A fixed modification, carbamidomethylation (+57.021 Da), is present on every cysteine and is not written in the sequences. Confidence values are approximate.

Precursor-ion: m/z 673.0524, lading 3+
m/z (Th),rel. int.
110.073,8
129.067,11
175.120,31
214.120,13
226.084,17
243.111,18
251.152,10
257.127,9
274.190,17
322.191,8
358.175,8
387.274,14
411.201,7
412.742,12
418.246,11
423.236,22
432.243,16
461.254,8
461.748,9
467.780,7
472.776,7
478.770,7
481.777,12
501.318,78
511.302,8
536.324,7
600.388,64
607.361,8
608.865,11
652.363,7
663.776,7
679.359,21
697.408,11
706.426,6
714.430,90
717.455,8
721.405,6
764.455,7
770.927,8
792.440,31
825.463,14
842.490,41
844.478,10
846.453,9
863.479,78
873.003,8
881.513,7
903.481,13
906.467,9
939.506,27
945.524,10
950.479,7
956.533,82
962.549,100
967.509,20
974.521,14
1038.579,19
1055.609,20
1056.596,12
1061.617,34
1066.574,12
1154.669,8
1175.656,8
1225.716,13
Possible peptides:
#1 AGQTALHIAVVNQNVNLVR | 0.99
Mods: none | Calculated mass: 2016.1229 Da | Bonds covered: 15 of 18 | Taxon: Homo sapiens | Residues the ladder does not order: A1-G2, A5-H7
Peak labels: y(1)+ at 175.120, y(2)+ at 274.190, y(3)+ at 387.274, y(4)+ at 501.318, y(5)+ at 600.388, y(6)+ at 714.430, y(7)+ at 842.490, y(8)+ at 956.533, y(8)++ at 478.770, y(9)+ at 1055.609, y(10)+ at 1154.669, y(11)+ at 1225.716, b(2)+ at 129.067, b(3)+ at 257.127, b(4)+ at 358.175, b(7)+ at 679.359, b(8)+ at 792.440, b(9)+ at 863.479, b(9)++ at 432.243, b(10)+ at 962.549, b(10)++ at 481.777, b(11)+ at 1061.617, b(12)+ at 1175.656, b(13)++ at 652.363, y(6)-NH3+ at 697.408, y(7)-NH3+ at 825.463, y(8)-NH3+ at 939.506, y(9)-NH3+ at 1038.579, b(5)-H2O+ at 411.201, b(9)-NH3+ at 846.453, b(9)-H2O++ at 423.236, b(10)-NH3+ at 945.524, b(10)-H2O++ at 472.776, internal VN at 214.120, internal NQ at 243.111, internal LH at 251.152, internal ALH at 322.191, H immonium at 110.073

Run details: Origin (species): Homo sapiens. Spectra were acquired by HCD fragmentation.